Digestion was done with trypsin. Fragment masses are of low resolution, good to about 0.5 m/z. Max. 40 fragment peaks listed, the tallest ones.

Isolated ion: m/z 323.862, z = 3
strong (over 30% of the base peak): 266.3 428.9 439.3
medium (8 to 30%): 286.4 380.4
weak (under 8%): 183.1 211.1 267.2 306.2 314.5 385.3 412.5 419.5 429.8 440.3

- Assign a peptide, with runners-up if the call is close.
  {"LPLDIRDK": "almost certain, 98%"}

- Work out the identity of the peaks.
  266.3: y4++; 286.4: y7+++; 380.4: y6++; 412.5: b7++; 428.9: y7++; 439.3: b4+; 440.3: b4+ isotope